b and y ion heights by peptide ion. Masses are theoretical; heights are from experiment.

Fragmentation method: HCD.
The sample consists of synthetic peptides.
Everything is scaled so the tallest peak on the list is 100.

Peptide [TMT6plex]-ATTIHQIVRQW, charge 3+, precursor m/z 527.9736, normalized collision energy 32
205.10   2 (y1)
301.21   2 (b1)
333.16   2 (y2)
377.23   25 (b5++)
402.26   6 (b2)
441.26   34 (b6++)
483.77   24 (y7++)
489.26   8 (y3)
497.80   8 (b7++)
503.30   60 (b3)
547.33   3 (b8++)
588.33   25 (y4)
616.39   100 (b4)
625.38   8 (b9++)
689.41   4 (b10++)
701.41   60 (y5)
753.45   17 (b5)
829.47   84 (y6)
966.53   15 (y7)

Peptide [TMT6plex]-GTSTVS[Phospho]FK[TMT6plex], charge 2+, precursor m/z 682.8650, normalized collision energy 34
287.19   38 (b1)
376.28   97 (y1)
388.24   46 (b2)
475.27   41 (b3)
523.34   100 (y2)
576.32   71 (b4)
675.39   46 (b5)
690.34   8 (y3)

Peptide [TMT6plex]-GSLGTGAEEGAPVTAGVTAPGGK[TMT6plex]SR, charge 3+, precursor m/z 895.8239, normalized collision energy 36
175.12   6 (y1)
287.19   2 (b1)
374.22   7 (b2)
415.76   12 (y6++)
451.27   6 (y7++)
487.31   12 (b3)
501.80   9 (y8++)
544.33   7 (b4)
551.33   3 (y9++)
579.84   4 (y10++)
615.36   8 (y11++)
645.38   11 (b5)
665.89   13 (y12++)
702.40   16 (b6)
715.42   2 (y13++)
733.45   4 (y5)
763.95   43 (y14++)
773.44   26 (b7)
799.46   4 (y15++)
827.98   7 (y16++)
830.50   45 (y6)
892.50   5 (y17++)
901.54   16 (y7)
902.48   22 (b8)
957.02   2 (y18++)
1002.59   37 (y8)
1021.05   3 (y20++)
1031.52   15 (b9)
1088.54   29 (b10)
1100.08   5 (y22++)
1101.66   8 (y9)
1156.62   2 (y23++)
1158.68   37 (y10)
1159.58   100 (b11)
1229.72   24 (y11)
1256.63   5 (b12)
1330.76   29 (y12)
1355.70   9 (b13)
1429.83   5 (y13)
1526.89   21 (y14)
1654.94   2 (y16)

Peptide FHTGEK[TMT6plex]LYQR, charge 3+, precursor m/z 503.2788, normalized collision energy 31
175.12   9 (y1)
285.13   41 (b2)
303.18   1 (y2)
386.18   3 (b3)
465.26   1 (b6++)
466.24   2 (y3)
468.80   3 (y5++)
521.80   1 (b7++)
533.32   2 (y6++)
561.83   28 (y7++)
579.32   1 (y4)
612.35   100 (y8++)
667.36   1 (b9++)
680.88   3 (y9++)

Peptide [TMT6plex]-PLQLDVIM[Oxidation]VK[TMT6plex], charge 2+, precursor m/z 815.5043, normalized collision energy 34
376.28   72 (y1)
440.31   45 (b2)
475.34   23 (y2)
568.37   57 (b3)
622.38   20 (y3)
681.45   35 (b4)
735.46   15 (y4)
796.48   100 (b5)
834.53   32 (y5)
895.55   43 (b6)
949.56   12 (y6)
1008.63   33 (b7)
1062.64   13 (y7)
1155.66   10 (b8)
1190.70   17 (y8)
1254.73   8 (b9)

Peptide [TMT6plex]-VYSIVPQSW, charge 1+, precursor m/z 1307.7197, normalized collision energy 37
205.10   1 (y1)
292.13   1 (y2)
329.24   23 (b1)
492.30   26 (b2)
517.24   4 (y4)
579.33   100 (b3)
692.42   50 (b4)
791.49   18 (b5)

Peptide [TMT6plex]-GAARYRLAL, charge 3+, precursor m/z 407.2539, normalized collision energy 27
132.10   100 (y1)
203.14   41 (y2)
287.19   14 (b1)
293.19   95 (b4++)
358.23   50 (b2)
429.27   32 (b3)
431.77   41 (y7++)
452.77   18 (b6++)
472.32   14 (y4)
544.83   18 (b8++)
635.39   73 (y5)

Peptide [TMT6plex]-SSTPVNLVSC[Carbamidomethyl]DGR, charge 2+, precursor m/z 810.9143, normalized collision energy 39
175.12   18 (y1)
232.14   100 (y2)
317.20   22 (b1)
347.17   5 (y3)
404.23   25 (b2)
505.28   38 (b3)
507.20   4 (y4)
594.23   10 (y5)
602.33   2 (b4)
693.30   6 (y6)
701.40   14 (b5)
806.38   5 (y7)
815.45   27 (b6)
920.43   5 (y8)
928.53   13 (b7)
1019.49   2 (y9)
1027.60   5 (b8)
1116.55   20 (y10)
1217.59   3 (y11)
1304.63   3 (y12)
1389.69   2 (b11)

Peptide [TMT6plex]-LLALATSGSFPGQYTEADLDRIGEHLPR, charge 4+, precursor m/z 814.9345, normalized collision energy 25
522.31   6 (y4)
527.38   2 (b3)
640.46   8 (b4)
689.68   36 (y18+++)
711.50   11 (b5)
738.70   7 (y19+++)
760.89   1 (y13++)
811.42   3 (y14++)
812.54   6 (b6)
849.41   2 (y23+++)
892.95   5 (y15++)
899.58   2 (b7)
956.60   2 (b8)
956.98   2 (y16++)
985.49   7 (y17++)
1034.02   100 (y18++)
1043.63   7 (b9)
1107.55   8 (y19++)
1151.07   7 (y20++)
1179.58   11 (y21++)
1190.70   5 (b10)
1223.09   7 (y22++)
1273.62   2 (y23++)

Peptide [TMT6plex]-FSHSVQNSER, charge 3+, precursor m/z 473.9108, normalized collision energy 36
175.12   100 (y1)
301.17   90 (b3++)
344.68   89 (b4++)
377.24   31 (b1)
391.19   20 (y3)
464.27   87 (b2)
505.24   44 (y4)
601.33   27 (b3)
633.30   92 (y5)
688.36   11 (b4)
732.36   44 (y6)
819.40   58 (y7)